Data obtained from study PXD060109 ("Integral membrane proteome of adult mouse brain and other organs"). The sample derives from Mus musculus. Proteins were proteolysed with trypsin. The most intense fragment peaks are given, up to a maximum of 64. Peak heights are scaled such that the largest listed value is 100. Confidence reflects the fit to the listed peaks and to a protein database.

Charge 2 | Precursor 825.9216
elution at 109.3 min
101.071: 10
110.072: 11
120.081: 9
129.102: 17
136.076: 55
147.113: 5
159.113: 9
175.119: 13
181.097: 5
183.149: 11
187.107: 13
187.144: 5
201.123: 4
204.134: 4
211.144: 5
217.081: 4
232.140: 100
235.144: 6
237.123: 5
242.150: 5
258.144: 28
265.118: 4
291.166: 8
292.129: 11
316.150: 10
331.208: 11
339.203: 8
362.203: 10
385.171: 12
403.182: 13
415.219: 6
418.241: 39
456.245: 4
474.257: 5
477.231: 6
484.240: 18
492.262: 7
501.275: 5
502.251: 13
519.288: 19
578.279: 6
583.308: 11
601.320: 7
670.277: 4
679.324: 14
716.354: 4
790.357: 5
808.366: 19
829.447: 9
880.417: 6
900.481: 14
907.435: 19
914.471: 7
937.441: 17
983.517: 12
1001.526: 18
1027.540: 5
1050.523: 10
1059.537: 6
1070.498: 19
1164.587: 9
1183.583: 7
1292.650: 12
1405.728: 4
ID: SVTDVVIGPLC(+47.98)TSVGR (0.90)
Mods: trioxidation on C11 | Molecular formula: C68H119N19O26S | Precursor mass error: -0.5 ppm | Bond coverage: 12 of 15 | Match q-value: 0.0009 | Organism: Mus musculus | Residues whose order the peaks leave open: S1-V2, T3-D4, P9-L10
Ions assigned: 175.119 y1; 232.140 y2; 331.208 y3; 418.241 y4; 519.288 y5; 670.277 y6; 880.417 y8; 937.441 y9; 1050.523 y10; 187.107 b2; 403.182 b4; 502.251 b5; 601.320 b6; 501.275 y5-18; 385.171 b4-18; 484.240 b5-18; 583.308 b6-18; 159.113 a2; 474.257 a5; 183.149 int(PL-28); 201.123 int(VT); 211.144 int(PL); 217.081 int(TD); 316.150 int(VTD); 415.219 int(VTDV)